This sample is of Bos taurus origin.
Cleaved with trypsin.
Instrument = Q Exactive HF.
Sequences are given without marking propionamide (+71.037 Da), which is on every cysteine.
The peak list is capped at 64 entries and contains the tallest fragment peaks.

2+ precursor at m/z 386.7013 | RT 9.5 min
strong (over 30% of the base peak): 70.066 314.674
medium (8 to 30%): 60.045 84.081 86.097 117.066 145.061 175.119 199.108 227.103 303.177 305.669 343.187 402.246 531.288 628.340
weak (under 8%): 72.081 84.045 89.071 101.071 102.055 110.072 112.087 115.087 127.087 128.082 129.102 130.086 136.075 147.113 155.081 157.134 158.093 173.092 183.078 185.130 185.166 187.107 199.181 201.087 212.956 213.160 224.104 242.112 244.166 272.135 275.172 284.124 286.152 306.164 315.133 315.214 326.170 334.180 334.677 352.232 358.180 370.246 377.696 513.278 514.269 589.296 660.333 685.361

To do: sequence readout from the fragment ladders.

The precursor sits at m/z 386.7013 with charge 2+, so the neutral mass is 771.388 Da.

Here is the y series, read from the C-terminus and starting from water plus a proton (19.018):
y1 175.119: +156.101 = R
y2 303.177: +128.058 = Q
y3 402.246: +99.069 = V
y4 531.288: +129.042 = E
y5 628.340: +97.052 = P
y6 685.361: +57.021 = G
What remains between the final y ion and the whole peptide (MH+)? 87.03 = S

For the b series, read from the N-terminus and start from a proton (1.007):
b2 145.061: +144.054 = a mass that would fit G + S
b3 242.112: +97.051 = P

SGPEVQR matches; calculated mass 771.388 Da.

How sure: 0.99
Marked peaks: 60.045 (a1), 70.066 (immonium P), 72.081 (immonium V), 84.045 (immonium E-H2O), 101.071 (immonium Q), 102.055 (immonium E), 112.087 (immonium R-NH3), 117.066 (a2), 127.087 (int(GP-CO)), 145.061 (b2), 155.081 (int(GP)), 158.093 (y1-NH3), 175.119 (y1), 199.108 (int(PE-CO)), 224.104 (b3-H2O), 227.103 (int(PE)), 242.112 (b3), 284.124 (int(GPE)), 286.152 (y2-NH3), 303.177 (y2), 305.669 (y5-H2O 2+), 306.164 (y5-NH3 2+), 314.674 (y5 2+), 326.170 (int(PEV)), 334.180 (y6-H2O 2+), 343.187 (y6 2+), 377.696 (parent-H2O 2+), 402.246 (y3), 513.278 (y4-H2O), 531.288 (y4), 628.340 (y5), 685.361 (y6)